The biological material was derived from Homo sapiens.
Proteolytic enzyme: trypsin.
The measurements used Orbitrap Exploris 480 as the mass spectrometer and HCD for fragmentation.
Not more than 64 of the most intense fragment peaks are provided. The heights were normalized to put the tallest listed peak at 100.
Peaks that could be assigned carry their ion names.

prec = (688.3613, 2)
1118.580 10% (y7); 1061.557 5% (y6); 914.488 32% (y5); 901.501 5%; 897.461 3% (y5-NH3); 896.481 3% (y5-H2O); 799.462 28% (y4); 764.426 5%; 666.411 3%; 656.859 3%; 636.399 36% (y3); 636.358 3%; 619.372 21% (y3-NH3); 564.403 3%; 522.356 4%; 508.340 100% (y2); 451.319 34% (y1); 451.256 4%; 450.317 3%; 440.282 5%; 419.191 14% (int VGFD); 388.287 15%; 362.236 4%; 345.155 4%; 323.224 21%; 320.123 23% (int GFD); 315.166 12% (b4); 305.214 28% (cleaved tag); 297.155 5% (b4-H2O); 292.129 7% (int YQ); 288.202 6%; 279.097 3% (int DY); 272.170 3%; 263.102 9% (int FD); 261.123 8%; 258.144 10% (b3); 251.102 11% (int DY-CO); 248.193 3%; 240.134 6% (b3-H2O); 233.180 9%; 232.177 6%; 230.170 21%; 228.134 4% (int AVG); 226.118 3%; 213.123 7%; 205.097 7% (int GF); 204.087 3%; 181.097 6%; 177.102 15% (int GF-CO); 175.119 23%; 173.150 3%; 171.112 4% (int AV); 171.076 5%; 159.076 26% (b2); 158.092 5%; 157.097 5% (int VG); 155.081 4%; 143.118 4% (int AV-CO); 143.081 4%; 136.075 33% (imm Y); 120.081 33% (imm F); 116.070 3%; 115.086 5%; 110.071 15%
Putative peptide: SAVGFDYQGK(tmtpro)
ID confidence: 99%
Alternative assignments: nothing close
Chemical formula: C56[13C]7H95N13[15N]2O19
Monoisotopic mass: 1374.7104 Da
Mass error: -1.7 ppm
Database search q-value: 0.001
Source protein: Src substrate cortactin (CTTN, Q14247)
Position in protein: 172-181